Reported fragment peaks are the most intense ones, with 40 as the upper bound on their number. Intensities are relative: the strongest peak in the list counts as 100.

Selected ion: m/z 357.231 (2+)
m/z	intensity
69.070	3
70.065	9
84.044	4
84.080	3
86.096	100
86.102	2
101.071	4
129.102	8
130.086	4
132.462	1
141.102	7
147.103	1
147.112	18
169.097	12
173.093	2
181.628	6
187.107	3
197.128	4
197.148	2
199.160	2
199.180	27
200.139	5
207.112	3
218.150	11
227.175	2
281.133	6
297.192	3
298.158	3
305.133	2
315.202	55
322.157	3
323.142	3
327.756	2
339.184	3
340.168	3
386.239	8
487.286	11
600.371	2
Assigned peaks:
ion	m/z
y1 +K	147.112
y2 +A	218.150
y3 +P	315.202
y4 +A	386.239
y5 +T	487.286
y6 +I	600.371
b2 +II	227.175
y1-H2O	129.102
y1-NH3	130.086
y2-H2O	200.139
y3-H2O	297.192
a2	199.180
AP-CO internal	141.102
AP internal	169.097
TA internal	173.093
imm P	70.065
imm K-NH3	84.080
imm L/I	86.096
Top hit: IITAPAK (confidence 99%)
Modified residues: none
Molecular formula: C33H60N8O9
Monoisotopic mass: 712.4483 Da
Intensity explained: 83%
Bonds covered: 6 of 6
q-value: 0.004
Measured neutral mass: 712.447 Da
Peptide ends: one end was not made by the enzyme
Stretches of unproven order: none

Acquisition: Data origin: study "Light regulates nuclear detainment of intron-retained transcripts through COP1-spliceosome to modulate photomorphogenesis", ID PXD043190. Biological source: Arabidopsis thaliana. Sample details: genotype: DCS3 overexpression (HA tag); treatment: immunoprecipitation bait DCS3 (HA tag). Protease: trypsin. Fragment spectra were generated by HCD and measured on Orbitrap Fusion.